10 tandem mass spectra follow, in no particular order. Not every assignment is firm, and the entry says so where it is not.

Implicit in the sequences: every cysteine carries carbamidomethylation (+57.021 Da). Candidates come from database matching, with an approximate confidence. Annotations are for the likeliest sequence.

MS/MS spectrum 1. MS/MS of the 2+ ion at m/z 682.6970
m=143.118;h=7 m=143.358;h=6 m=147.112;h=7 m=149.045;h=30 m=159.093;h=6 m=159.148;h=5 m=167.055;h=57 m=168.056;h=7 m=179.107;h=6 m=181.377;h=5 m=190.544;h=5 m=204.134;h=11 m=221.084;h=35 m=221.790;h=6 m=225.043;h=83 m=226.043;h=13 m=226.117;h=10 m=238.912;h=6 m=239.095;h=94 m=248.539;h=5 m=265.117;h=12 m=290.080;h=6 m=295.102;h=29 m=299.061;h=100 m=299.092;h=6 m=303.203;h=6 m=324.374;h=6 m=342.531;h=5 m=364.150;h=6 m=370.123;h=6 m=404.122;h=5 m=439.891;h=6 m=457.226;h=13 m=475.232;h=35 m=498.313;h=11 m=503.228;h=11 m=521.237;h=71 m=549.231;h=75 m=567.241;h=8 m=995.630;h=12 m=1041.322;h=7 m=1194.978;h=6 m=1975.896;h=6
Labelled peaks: no ion series assigned
Peptide: no confident match

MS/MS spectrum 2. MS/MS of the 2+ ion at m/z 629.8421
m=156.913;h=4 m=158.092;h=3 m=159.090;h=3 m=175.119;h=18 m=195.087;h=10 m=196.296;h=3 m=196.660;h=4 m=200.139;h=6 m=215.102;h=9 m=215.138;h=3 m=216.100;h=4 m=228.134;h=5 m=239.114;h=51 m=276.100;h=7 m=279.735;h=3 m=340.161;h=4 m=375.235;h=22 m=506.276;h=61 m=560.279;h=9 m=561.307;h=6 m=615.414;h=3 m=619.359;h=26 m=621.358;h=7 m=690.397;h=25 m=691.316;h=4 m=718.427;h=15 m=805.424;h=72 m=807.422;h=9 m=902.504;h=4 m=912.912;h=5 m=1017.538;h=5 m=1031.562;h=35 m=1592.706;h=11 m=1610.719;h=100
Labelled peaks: y1 175.119; y4 561.307; y7 902.504; y8 1031.562; b2 228.134; y1-NH3 158.092; a2 200.139; immonium W 159.090
Peptide: VQEELVSWLR 55%

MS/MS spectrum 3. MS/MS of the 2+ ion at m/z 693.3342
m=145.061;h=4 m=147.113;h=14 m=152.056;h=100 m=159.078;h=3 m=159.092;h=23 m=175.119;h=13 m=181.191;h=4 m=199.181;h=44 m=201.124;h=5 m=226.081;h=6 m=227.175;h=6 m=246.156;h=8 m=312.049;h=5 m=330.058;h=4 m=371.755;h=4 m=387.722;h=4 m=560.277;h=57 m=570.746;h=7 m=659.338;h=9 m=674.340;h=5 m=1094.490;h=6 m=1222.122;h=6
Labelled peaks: no ion series assigned
Peptide: unassigned

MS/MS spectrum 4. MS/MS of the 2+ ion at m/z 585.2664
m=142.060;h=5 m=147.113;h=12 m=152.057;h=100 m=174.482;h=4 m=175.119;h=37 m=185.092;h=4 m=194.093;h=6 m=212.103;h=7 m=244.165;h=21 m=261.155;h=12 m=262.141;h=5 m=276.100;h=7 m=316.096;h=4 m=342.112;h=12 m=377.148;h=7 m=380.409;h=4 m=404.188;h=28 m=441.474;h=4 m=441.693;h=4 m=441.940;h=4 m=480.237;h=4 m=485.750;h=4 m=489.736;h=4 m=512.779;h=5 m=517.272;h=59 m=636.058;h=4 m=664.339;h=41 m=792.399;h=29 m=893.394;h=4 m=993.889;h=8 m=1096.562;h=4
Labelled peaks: y1 175.119; y3 404.188; y4 517.272; y5 664.339; y6 792.399; int(M(ox)Q) 276.100; int(TM(ox)Q) 377.148
Peptide: ETM(ox)QFLNDR 95%
Formula: C48H76N14O18S
Bond coverage: 5 of 8

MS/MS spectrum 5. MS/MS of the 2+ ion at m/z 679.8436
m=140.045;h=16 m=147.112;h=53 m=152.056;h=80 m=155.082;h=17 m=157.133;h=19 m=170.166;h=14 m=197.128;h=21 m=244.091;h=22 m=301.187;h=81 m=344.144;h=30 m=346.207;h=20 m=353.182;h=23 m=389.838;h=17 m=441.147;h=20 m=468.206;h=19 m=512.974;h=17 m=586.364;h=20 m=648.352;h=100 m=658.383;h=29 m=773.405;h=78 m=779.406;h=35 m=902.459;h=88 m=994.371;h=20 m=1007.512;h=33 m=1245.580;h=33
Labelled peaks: no ion series assigned
Peptide: unassigned

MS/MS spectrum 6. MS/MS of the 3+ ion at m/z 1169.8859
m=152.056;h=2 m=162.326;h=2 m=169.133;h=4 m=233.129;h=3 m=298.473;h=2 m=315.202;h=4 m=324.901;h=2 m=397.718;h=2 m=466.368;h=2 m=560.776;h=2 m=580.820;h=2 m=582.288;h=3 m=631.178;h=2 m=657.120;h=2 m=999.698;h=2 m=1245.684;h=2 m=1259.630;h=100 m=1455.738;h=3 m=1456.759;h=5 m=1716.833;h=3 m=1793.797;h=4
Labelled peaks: y3 315.202; y11 1259.630; y13 1455.738
Peptide: FSATQALDHEWFTEEPYPVPPEEFPTFPAK 60%

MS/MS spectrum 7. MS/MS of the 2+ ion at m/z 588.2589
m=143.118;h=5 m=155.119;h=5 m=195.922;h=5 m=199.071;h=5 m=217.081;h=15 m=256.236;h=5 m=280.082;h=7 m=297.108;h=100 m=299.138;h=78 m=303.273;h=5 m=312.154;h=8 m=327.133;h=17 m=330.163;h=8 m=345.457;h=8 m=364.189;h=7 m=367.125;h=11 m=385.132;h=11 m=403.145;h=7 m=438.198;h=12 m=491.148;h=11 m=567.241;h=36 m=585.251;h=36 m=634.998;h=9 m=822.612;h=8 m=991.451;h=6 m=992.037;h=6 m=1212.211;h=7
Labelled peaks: no ion series assigned
Peptide: no reliable match

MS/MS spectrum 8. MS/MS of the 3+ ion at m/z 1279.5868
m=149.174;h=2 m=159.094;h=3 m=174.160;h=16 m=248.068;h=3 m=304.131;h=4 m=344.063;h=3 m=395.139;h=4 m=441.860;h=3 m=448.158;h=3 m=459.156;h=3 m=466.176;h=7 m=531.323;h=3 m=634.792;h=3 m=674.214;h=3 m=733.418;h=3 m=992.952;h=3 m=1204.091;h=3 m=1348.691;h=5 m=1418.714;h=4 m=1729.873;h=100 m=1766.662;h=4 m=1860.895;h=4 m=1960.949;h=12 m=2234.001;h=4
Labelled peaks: no ion series assigned
Peptide: unidentified

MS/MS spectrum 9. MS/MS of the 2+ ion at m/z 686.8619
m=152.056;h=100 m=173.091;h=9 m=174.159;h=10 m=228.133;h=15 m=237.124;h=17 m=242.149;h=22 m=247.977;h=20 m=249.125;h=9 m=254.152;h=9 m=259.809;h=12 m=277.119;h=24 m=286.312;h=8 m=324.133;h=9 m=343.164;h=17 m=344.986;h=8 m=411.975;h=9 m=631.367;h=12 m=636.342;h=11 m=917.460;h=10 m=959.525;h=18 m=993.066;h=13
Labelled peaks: y8 959.525; b3 343.164
Peptide: DLNAQATLDRQK 60%

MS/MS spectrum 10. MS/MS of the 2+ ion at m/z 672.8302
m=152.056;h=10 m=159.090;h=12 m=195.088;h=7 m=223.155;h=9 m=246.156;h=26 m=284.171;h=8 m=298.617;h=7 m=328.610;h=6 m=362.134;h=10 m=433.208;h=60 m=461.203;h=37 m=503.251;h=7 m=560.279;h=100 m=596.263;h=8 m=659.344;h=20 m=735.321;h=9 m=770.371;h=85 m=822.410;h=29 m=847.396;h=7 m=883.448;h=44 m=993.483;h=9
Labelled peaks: no ion series assigned
Peptide: no confident match

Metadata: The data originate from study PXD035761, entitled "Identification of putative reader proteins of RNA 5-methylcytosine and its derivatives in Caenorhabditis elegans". The sample derives from Caenorhabditis elegans. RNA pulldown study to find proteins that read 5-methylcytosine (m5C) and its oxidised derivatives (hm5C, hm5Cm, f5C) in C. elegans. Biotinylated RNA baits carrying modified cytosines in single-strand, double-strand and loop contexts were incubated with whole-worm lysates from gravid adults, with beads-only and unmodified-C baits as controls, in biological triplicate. Digest: trypsin. The instrument in this experiment was Q Exactive. The peak lists were processed by MaxQuant, which moves fragments of known charge to their 1+ m/z.